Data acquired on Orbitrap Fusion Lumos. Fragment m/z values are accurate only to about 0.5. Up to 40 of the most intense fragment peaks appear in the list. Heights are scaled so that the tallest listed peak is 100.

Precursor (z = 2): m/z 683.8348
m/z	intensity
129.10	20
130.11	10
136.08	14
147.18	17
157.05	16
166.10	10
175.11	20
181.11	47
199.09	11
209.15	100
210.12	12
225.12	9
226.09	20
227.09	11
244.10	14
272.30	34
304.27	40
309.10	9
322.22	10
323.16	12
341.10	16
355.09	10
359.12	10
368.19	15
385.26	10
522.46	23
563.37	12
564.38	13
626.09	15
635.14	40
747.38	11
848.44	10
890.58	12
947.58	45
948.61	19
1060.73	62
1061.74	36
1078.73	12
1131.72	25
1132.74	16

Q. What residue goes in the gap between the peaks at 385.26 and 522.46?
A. Delta = 137.20; match: histidine (H) (residue mass 137.06).

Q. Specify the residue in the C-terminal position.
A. That is arginine (R).

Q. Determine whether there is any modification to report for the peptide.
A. Yes; phosphorylation on S6.

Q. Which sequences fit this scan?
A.
1. HALGGS(+79.97)LEHLPR (99%)

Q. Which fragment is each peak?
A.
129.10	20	unknown
130.11	10	unknown
136.08	14	unknown
147.18	17	unknown
157.05	16	y(1)-H2O
166.10	10	unknown
175.11	20	y(1)
181.11	47	a(2)
199.09	11	unknown
209.15	100	b(2)
210.12	12	unknown
225.12	9	unknown
226.09	20	unknown
227.09	11	unknown
244.10	14	unknown
272.30	34	y(2)
304.27	40	b(3)-H2O
309.10	9	unknown
322.22	10	b(3)
323.16	12	unknown
341.10	16	unknown
355.09	10	unknown
359.12	10	unknown
368.19	15	unknown
385.26	10	y(3)
522.46	23	y(4)
563.37	12	unknown
564.38	13	unknown
626.09	15	unknown
635.14	40	precursor-H3PO4++
747.38	11	b(8)-H3PO4
848.44	10	unknown
890.58	12	y(8)-H3PO4
947.58	45	y(9)-H3PO4
948.61	19	y(9)-H3PO4 isotope
1060.73	62	y(10)-H3PO4
1061.74	36	y(10)-H3PO4 isotope
1078.73	12	unknown
1131.72	25	y(11)-H3PO4
1132.74	16	y(11)-H3PO4 isotope

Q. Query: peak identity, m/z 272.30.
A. m/z 272.30 is assigned as y(2), that is, the last 2 residues (PR), charge 1+.

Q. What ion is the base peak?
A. That's b(2) at m/z 209.15, in other words the first 2 residues (HA), charge 1+.

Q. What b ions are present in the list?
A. b2 and b3.

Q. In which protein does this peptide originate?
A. Coiled-coil domain-containing protein 85A (Ccdc85a, Q5SP85), residues 337 to 348.